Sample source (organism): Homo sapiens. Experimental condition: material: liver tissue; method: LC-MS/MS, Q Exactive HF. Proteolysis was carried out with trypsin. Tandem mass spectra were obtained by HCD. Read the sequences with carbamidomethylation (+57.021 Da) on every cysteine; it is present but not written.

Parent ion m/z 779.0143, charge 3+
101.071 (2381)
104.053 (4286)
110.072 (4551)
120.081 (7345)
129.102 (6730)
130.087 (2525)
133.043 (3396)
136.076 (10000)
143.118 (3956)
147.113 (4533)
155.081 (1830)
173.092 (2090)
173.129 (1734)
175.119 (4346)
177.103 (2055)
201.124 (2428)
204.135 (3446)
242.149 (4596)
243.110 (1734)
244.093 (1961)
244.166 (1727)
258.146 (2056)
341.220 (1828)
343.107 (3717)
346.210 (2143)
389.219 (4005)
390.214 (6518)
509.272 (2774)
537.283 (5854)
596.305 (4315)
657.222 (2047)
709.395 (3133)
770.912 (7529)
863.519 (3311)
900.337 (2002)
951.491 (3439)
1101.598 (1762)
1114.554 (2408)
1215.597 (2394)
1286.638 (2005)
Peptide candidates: {"EACANEAATMATYNQLSYAQK": 0.90}
Modified residues: only the fixed ones; Molecular formula: C97H151N27O36S2; Matched intensity: 46%; Bond coverage: 9 of 20; From protein: Stabilin-2 (STAB2, Q8WWQ8); Location: 2218-2238
Fragment matches:
* 101.071 = Imm-Q
* 104.053 = Imm-M
* 129.102 = y1-H2O
* 130.087 = y1-NH3
* 133.043 = Imm-C(cam)
* 136.076 = Imm-Y
* 147.113 = y1
* 173.092 = a2
* 258.146 = y2-NH3
* 343.107 = b3-H2O
* 346.210 = y3
* 509.272 = y4
* 596.305 = y5
* 709.395 = y6
* 951.491 = y8
* 1114.554 = y9
* 1215.597 = y10
* 1286.638 = y11